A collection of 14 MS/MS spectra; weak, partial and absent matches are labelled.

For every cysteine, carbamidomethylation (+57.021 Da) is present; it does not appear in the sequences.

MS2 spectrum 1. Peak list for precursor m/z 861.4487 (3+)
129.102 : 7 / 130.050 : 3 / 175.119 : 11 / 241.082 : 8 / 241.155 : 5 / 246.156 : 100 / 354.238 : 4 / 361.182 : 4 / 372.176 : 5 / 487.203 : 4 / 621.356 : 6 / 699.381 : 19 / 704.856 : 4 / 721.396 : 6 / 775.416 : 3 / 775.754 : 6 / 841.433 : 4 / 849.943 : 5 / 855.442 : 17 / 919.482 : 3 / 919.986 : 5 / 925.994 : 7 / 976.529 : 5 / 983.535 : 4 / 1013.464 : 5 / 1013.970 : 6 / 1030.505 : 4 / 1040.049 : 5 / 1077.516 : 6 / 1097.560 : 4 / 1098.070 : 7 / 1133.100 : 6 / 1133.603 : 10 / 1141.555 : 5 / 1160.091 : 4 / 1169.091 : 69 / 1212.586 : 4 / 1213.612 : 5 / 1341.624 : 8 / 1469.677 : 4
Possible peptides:
  [Acetyl]-SELDQLRQEAEQLKNQIRDAR - 99%
Theoretical neutral mass: 2581.3208 Da
Bond coverage: 12 of 20
Measured neutral mass: 2581.324 Da
Order not fixed by the main ion series: Q5-R7, Q8-E9, L13-R18
Fragment matches:
ion	m/z
b(1)	130.050
y(1)	175.119
b(2)-H2O	241.082
y(2)	246.156
y(3)	361.182
b(3)	372.176
b(4)	487.203
y(10)++	621.356
y(12)++	721.396
y(19)+++	775.416
y(19)+++ iso1	775.754
y(14)-NH3++	841.433
y(14)++	849.943
precursor-H2O+++	855.442
y(15)-NH3++	919.482
y(15)-NH3++ iso1	919.986
y(8)-NH3	983.535
y(17)-NH3++	1040.049
y(18)-NH3++	1097.560
y(18)-NH3++ iso1	1098.070
b(9)	1141.555
b(19)-H2O++	1160.091
b(19)++	1169.091
b(10)	1212.586
b(11)	1341.624
b(12)	1469.677

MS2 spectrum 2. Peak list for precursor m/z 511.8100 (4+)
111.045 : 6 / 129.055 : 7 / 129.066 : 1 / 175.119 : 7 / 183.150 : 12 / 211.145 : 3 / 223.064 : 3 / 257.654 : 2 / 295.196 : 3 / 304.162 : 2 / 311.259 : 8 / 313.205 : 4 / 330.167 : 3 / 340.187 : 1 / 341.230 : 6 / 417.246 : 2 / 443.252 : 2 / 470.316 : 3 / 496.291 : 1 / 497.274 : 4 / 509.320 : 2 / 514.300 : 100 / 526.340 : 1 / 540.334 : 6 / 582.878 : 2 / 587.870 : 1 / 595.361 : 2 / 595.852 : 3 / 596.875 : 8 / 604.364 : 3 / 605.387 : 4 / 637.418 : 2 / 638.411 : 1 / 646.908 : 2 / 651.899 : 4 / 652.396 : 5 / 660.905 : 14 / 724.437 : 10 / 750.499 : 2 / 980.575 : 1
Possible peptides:
  LARPAKLSELIQPLPLER - 90%
Theoretical neutral mass: 2043.2204 Da
Bond coverage: 12 of 17
Measured neutral mass: 2043.211 Da
Order not fixed by the main ion series: L1-R3, P4-A5, E9-L10, P13-L14
Fragment matches:
ion	m/z
y(1)	175.119
int PL-CO	183.150
int PL	211.145
y(4)++	257.654
y(2)	304.162
int LSE	330.167
int PLE	340.187
b(3)	341.230
y(3)	417.246
int LSEL	443.252
y(4)-H2O	496.291
y(4)-NH3	497.274
b(5)	509.320
y(4)	514.300
b(10)++	540.334
b(11)-H2O++	587.870
b(11)++	596.875
y(10)++	604.364
b(6)	637.418
b(12)-H2O++	651.899
b(12)-NH3++	652.396
b(12)++	660.905
y(6)	724.437
b(7)	750.499

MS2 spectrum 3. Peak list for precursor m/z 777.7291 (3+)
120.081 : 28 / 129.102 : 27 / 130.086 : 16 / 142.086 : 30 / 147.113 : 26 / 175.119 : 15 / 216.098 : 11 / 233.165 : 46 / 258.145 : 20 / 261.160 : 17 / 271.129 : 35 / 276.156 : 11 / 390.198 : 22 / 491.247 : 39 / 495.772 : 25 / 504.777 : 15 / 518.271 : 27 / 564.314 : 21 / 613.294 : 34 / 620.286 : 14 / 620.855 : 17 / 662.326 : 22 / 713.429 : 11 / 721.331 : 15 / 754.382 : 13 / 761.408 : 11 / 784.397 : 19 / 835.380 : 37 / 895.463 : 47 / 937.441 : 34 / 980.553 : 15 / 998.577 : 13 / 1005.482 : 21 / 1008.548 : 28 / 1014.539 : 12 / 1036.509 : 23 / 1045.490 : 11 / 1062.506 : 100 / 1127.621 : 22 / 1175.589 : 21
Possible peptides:
  [Carbamyl]-VEADRPGKLFIGGLNTETNEK - 90%
Theoretical neutral mass: 2330.1866 Da
Bond coverage: 10 of 20
Measured neutral mass: 2330.165 Da
Order not fixed by the main ion series: V1-F10, G13-L14
Fragment matches:
ion	m/z
imm F	120.081
y(1)-H2O	129.102
y(1)-NH3	130.086
y(1)	147.113
y(2)-H2O	258.145
y(2)	276.156
y(3)	390.198
y(4)	491.247
y(5)	620.286
y(6)	721.331
y(7)	835.380
y(9)	1005.482
y(10)	1062.506
y(11)	1175.589

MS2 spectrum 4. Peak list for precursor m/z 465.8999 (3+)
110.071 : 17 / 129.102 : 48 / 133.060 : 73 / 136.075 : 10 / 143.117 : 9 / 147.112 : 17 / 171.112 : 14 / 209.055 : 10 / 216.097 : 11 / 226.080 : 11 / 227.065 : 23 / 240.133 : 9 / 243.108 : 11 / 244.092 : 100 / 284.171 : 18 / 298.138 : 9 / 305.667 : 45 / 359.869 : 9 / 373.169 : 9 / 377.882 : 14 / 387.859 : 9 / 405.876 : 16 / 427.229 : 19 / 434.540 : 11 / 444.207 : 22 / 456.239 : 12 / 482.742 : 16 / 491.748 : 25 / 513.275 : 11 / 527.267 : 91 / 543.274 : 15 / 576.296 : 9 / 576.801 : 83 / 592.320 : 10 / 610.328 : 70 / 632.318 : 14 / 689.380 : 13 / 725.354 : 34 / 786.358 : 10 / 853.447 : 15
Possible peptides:
  DQVAEKDPTQHK - 99%
Theoretical neutral mass: 1394.6790 Da
Bond coverage: 9 of 11
Measured neutral mass: 1394.678 Da
Order not fixed by the main ion series: D1-Q2, T9-Q10
Fragment matches:
ion	m/z
imm H	110.071
y(1)-H2O	129.102
int VA-CO	143.117
y(1)	147.112
int VA	171.112
a(2)	216.097
b(2)-H2O	226.080
b(2)-NH3	227.065
b(2)	244.092
y(2)	284.171
y(5)++	305.667
int EKD	373.169
y(7)++	427.229
int AEKD	444.207
y(8)-H2O++	482.742
y(8)++	491.748
y(4)	513.275
y(9)++	527.267
y(10)++	576.801
y(5)-H2O	592.320
y(5)	610.328
y(11)-NH3++	632.318
y(6)	725.354
b(7)	786.358
y(7)	853.447

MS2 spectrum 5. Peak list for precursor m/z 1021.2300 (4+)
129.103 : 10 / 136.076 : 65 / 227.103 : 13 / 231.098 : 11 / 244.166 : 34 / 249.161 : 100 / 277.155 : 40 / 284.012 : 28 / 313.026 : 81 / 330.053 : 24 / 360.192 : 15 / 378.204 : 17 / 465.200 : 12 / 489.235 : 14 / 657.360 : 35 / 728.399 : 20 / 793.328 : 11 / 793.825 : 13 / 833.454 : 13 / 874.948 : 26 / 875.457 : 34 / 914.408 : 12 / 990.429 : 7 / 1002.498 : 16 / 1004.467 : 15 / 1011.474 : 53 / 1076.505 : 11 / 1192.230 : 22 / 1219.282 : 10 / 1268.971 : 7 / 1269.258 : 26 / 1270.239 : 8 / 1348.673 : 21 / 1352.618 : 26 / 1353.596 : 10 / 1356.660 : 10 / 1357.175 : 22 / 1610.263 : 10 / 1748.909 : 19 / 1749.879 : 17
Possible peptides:
  YITEPEMVFEEHEVNEDIQPMTAFESEKEIELPK picked at isotope +1 - 35%
  YITEPEMVFEEHEVN[Deamidated]EDIQPMTAFESEKEIELPK - 15%
  YITEPEMVFEEHEVNEDIQ[Deamidated]PMTAFESEKEIELPK - 10%
Measured neutral mass: 4080.891 Da (M+1 peak)
Fragment matches under the best match:
ion	m/z
y(1)-H2O	129.103
imm Y	136.076
int EP	227.103
int TE	231.098
y(2)	244.166
a(2)	249.161
b(2)	277.155
b(3)-H2O	360.192
b(3)	378.204
b(4)-H2O	489.235
y(15)++	874.948
y(15)++ iso1	875.457
y(30)+++	1192.230
y(23)++	1357.175
y(15)	1748.909

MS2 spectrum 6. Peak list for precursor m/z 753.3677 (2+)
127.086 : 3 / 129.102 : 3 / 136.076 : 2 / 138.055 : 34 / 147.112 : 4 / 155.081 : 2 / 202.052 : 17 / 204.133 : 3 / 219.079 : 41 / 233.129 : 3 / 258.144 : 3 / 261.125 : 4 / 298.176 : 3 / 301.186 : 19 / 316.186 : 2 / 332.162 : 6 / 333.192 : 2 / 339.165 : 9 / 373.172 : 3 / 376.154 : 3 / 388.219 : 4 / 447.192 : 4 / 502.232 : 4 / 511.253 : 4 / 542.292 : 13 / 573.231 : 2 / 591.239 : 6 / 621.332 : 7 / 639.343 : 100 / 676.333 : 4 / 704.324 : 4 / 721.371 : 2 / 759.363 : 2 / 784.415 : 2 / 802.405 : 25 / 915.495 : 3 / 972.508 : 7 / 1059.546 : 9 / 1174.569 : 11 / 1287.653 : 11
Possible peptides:
  AM[Oxidation]LDSGIYPPGSPGK - 99%
Theoretical neutral mass: 1504.7232 Da
Bond coverage: 12 of 14
Measured neutral mass: 1504.721 Da
Order not fixed by the main ion series: A1-M2, P10-G11
Fragment matches:
ion	m/z
y(1)-H2O	129.102
imm Y	136.076
y(1)	147.112
b(2)-CH4SO	155.081
y(2)	204.133
b(2)	219.079
int M[Oxidation]L-CO	233.129
int SGI	258.144
int M[Oxidation]L	261.125
y(3)	301.186
b(3)	332.162
int PPGS	339.165
int LDSG	373.172
int M[Oxidation]LD	376.154
y(4)	388.219
b(4)	447.192
y(6)	542.292
b(6)-H2O	573.231
b(6)	591.239
y(7)-H2O	621.332
y(7)	639.343
a(7)	676.333
b(7)	704.324
precursor-CH4SO++	721.371
y(8)	802.405
y(9)	915.495
y(10)	972.508
y(11)	1059.546
y(12)	1174.569
y(13)	1287.653

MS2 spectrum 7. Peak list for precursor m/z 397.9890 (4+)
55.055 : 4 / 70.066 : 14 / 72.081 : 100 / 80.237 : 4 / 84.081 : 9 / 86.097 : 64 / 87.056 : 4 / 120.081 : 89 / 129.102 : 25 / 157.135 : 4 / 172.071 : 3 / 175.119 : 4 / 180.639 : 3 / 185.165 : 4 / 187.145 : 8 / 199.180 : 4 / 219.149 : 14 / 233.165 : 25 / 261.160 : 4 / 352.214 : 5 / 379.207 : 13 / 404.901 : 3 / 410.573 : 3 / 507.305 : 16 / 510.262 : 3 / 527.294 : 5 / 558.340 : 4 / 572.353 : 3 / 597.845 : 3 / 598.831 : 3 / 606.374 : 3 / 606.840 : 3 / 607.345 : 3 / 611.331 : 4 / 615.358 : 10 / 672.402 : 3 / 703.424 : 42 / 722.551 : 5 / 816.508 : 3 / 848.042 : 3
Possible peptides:
  VFLNGNKLPVKGFR - 99%
Theoretical neutral mass: 1587.9249 Da
Bond coverage: 8 of 13
Measured neutral mass: 1587.927 Da
Order not fixed by the main ion series: V1-L3, G5-K7, G12-F13
Fragment matches:
ion	m/z
imm P	70.066
imm V	72.081
imm K-NH3	84.081
imm L/I	86.097
imm N	87.056
imm F	120.081
int NG	172.071
y(1)	175.119
a(2)	219.149
int FL-CO	233.165
int FL	261.160
y(6)++	352.214
y(3)	379.207
y(11)+++	410.573
y(4)	507.305
y(10)++	558.340
y(5)	606.374
y(11)-NH3++	606.840
y(11)-NH3++ iso1	607.345
y(11)++	615.358
y(6)	703.424
y(7)	816.508

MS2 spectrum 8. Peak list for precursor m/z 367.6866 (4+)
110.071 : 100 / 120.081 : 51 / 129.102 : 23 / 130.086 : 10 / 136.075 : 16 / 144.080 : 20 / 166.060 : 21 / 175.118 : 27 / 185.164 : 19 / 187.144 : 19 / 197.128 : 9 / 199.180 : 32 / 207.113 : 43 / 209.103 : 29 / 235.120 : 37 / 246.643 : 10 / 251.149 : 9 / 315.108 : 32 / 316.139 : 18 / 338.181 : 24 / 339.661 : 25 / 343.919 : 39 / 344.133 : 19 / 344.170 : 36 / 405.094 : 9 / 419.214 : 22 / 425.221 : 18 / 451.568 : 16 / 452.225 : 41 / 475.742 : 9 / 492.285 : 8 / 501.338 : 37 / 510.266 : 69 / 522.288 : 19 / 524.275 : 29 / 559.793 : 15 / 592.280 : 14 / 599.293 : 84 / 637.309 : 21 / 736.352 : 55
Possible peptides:
  NPHAPTIHFNYR picked at isotope +1 - 90%
Theoretical neutral mass: 1465.7215 Da
Bond coverage: 11 of 11
Measured neutral mass: 1466.717 Da (M+1 peak)
Order not fixed by the main ion series: none
Fragment matches:
ion	m/z
imm H	110.071
imm F	120.081
imm Y	136.075
y(1)	175.118
int HA	209.103
int PH	235.120
int IH	251.149
y(2)	338.181
y(10)+++	419.214
y(6)++	425.221
y(11)+++	451.568
y(3)	452.225
y(7)++	475.742
y(8)++	524.275
y(9)++	559.793
y(4)	599.293
y(5)	736.352

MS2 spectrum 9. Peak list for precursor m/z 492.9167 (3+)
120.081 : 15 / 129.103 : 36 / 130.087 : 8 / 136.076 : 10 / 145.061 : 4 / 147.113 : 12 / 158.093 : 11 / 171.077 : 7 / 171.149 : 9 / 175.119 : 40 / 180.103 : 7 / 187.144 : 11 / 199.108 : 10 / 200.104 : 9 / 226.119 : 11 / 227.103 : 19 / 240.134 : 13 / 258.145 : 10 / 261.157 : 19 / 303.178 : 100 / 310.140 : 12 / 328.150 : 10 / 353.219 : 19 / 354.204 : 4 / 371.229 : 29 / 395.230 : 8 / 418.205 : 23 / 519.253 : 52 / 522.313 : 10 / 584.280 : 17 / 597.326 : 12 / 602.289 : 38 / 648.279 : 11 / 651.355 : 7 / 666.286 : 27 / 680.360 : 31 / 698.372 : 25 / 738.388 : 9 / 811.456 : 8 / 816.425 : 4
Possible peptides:
  KELPETLM[Oxidation]TDGAR - 99%
Theoretical neutral mass: 1475.7290 Da
Bond coverage: 9 of 12
Measured neutral mass: 1475.728 Da
Order not fixed by the main ion series: K1-E2, P4-E5, G11-A12
Fragment matches:
ion	m/z
y(1)-NH3	158.093
y(1)	175.119
int PE-CO	199.108
int PE	227.103
b(2)-H2O	240.134
b(2)	258.145
y(3)	303.178
int PET-H2O	310.140
int PET	328.150
b(3)-H2O	353.219
b(3)-NH3	354.204
b(3)	371.229
y(4)	418.205
y(5)	519.253
b(5)	597.326
y(6)-CH4SO	602.289
y(6)-H2O	648.279
y(6)	666.286
b(6)-H2O	680.360
b(6)	698.372
b(7)	811.456
y(8)-CH4SO	816.425

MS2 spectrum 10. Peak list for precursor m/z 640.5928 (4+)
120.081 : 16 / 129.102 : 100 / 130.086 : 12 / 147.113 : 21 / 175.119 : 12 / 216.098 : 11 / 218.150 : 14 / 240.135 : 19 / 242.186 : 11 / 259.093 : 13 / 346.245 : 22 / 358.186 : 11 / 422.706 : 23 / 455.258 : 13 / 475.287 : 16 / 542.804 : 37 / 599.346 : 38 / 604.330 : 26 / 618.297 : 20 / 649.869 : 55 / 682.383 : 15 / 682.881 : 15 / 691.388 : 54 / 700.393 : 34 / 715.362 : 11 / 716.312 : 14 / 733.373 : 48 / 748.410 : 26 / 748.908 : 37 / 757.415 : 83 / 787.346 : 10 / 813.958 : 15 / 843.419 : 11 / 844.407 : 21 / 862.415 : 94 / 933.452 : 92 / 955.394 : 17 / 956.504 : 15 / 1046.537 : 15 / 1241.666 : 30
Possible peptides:
  KLLEERISDLTTNLAEEEEKAK - 99%
Theoretical neutral mass: 2558.3439 Da
Bond coverage: 14 of 21
Measured neutral mass: 2558.342 Da
Order not fixed by the main ion series: K1-L2, L3-D9
Fragment matches:
ion	m/z
y(1)-H2O	129.102
y(1)-NH3	130.086
y(1)	147.113
int TN	216.098
y(2)	218.150
b(2)	242.186
int EE	259.093
y(3)	346.245
y(6)-H2O++	358.186
y(7)-H2O++	422.706
y(4)	475.287
b(9)++	542.804
b(10)++	599.346
y(5)	604.330
b(11)++	649.869
b(12)-H2O++	691.388
b(12)++	700.393
y(6)-H2O	715.362
y(6)	733.373
b(13)-H2O++	748.410
b(13)-NH3++	748.908
b(13)++	757.415
b(14)++	813.958
y(7)-H2O	844.407
y(7)	862.415
y(8)	933.452
y(9)	1046.537

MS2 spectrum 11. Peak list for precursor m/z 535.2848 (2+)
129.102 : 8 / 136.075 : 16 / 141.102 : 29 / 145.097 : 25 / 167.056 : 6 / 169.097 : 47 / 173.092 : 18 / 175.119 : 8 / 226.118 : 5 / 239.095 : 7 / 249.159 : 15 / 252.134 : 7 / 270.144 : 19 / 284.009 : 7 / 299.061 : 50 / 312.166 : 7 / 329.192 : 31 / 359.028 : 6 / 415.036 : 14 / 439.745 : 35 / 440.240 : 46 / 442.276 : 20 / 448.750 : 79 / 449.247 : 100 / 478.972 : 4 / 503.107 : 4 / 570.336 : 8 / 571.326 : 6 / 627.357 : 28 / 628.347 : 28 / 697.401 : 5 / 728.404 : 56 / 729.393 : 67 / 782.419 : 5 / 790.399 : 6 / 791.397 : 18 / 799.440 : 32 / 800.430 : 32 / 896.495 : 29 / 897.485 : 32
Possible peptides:
  TAPATGQ[Deamidated]LPGR - 99%
Theoretical neutral mass: 1068.5564 Da
Bond coverage: 8 of 10
Measured neutral mass: 1068.555 Da
Order not fixed by the main ion series: T1-A2, P9-G10
Fragment matches:
ion	m/z
int AP-CO	141.102
a(2)	145.097
int AP	169.097
b(2)	173.092
y(1)	175.119
b(3)-H2O	252.134
b(3)	270.144
y(3)-NH3	312.166
y(3)	329.192
y(9)-H2O++	440.240
y(4)	442.276
y(9)++	449.247
y(5)	571.326
y(6)	628.347
y(7)	729.393
y(8)-H2O	782.419
y(8)	800.430
y(9)	897.485

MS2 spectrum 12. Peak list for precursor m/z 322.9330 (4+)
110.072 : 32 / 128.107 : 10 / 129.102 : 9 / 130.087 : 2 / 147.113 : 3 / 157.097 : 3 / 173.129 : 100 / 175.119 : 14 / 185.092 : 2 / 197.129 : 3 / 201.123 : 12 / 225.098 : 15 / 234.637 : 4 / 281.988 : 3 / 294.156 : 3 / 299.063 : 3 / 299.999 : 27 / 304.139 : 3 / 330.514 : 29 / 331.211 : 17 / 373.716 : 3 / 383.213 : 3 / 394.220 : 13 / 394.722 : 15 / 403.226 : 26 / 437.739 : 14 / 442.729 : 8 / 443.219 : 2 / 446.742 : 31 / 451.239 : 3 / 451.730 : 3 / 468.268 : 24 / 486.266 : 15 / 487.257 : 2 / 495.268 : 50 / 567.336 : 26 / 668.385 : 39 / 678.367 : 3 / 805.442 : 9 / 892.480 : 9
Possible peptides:
  VTVPSHTVHGVR - 99%
Theoretical neutral mass: 1287.7048 Da
Bond coverage: 9 of 11
Measured neutral mass: 1287.703 Da
Order not fixed by the main ion series: V1-T2, G10-V11
Fragment matches:
ion	m/z
imm H	110.072
int GV-CO	129.102
int GV	157.097
a(2)	173.129
y(1)	175.119
int PS	185.092
int VP	197.129
b(2)	201.123
int SH	225.098
y(4)++	234.637
int VHG	294.156
y(9)+++	330.514
y(3)	331.211
y(7)-H2O++	394.220
y(7)++	403.226
y(8)-H2O++	437.739
y(8)++	446.742
y(4)-NH3	451.239
y(4)	468.268
y(9)-H2O++	486.266
y(9)++	495.268
y(5)	567.336
y(6)	668.385
y(7)	805.442
y(8)	892.480

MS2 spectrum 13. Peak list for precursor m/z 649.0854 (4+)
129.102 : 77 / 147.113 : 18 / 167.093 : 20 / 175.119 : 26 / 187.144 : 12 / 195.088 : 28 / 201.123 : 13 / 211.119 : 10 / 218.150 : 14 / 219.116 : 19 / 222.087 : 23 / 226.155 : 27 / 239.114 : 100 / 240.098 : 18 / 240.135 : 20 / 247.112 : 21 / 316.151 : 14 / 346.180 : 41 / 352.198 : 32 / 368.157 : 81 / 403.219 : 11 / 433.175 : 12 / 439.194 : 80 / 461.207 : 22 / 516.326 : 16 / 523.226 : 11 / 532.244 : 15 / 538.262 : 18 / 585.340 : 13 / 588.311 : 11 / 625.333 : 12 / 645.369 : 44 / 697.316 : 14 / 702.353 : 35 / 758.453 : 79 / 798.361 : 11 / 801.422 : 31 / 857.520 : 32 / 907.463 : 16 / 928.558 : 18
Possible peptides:
  THLTEDTPKVNADIEKVNQNQAK - 90%
Theoretical neutral mass: 2592.3144 Da
Bond coverage: 9 of 22
Measured neutral mass: 2592.312 Da
Order not fixed by the main ion series: T1-H2, T4-D6, P8-K16, Q19-Q21
Fragment matches:
ion	m/z
y(1)-H2O	129.102
y(1)	147.113
y(2)-NH3	201.123
a(2)	211.119
y(2)	218.150
b(2)	239.114
b(3)	352.198
y(5)	588.311
int PKVNAD	625.333
b(6)	697.316
y(6)	702.353
b(7)	798.361
y(7)	801.422

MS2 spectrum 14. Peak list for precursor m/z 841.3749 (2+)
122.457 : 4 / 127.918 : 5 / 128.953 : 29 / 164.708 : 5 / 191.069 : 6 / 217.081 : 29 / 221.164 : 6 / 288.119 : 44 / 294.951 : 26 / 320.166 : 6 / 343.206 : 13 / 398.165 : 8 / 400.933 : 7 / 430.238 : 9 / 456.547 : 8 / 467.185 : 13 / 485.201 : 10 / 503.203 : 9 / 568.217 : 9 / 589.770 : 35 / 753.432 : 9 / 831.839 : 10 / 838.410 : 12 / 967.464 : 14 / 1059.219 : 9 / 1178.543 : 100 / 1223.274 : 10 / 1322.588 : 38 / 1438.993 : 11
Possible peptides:
  SEAAGSPDQGSTYSPAR picked at isotope +1 - 90%
Theoretical neutral mass: 1679.7387 Da
Bond coverage: 7 of 16
Measured neutral mass: 1680.735 Da (M+1 peak)
Order not fixed by the main ion series: S1-E2, G5-S6, P7-Q9, G10-Y13, P15-R17
Fragment matches:
ion	m/z
b(2)	217.081
b(3)	288.119
y(3)	343.206
b(5)-H2O	398.165
y(4)	430.238
b(6)-H2O	485.201
b(6)	503.203
y(11)++	589.770
y(8)	838.410
y(11)	1178.543
y(13)	1322.588

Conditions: Taxon: Homo sapiens. Proteins were cut into peptides with trypsin. Fragmentation was done with HCD.